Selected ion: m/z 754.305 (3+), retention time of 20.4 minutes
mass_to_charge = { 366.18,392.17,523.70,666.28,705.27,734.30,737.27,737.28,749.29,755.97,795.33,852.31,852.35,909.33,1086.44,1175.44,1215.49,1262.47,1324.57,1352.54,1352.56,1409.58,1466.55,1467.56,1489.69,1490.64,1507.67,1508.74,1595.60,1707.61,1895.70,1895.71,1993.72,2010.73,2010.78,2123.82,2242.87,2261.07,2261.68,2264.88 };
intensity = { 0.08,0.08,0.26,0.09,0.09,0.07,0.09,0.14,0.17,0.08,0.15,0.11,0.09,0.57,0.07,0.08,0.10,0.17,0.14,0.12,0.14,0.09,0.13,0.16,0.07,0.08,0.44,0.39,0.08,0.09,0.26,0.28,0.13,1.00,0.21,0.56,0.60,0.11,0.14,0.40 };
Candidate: HLDGNEEGFSQHGDNC(cam)AGC(cam)R via the M+1 peak (confidence 0.90)
PTMs: carbamidomethylation on C16 and carbamidomethylation on C19
Intensity explained: 20%
Bonds covered: 10 of 19
Neutral mass: 2259.893 Da (M+1 peak)
Interpreted peaks: 392.17 [y3], 737.28 [y6], 852.31 [y7], 909.33 [y8], 523.70 [y9^2+], 366.18 [b3], 666.28 [b6], 795.33 [b7], 852.35 [b8], 1086.44 [b10]

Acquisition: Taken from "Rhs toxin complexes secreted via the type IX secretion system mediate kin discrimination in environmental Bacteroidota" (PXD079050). Sampled organism(s): Chryseobacterium nematophagum. Digested with trypsin. Note that the instrument was timsTOF HT.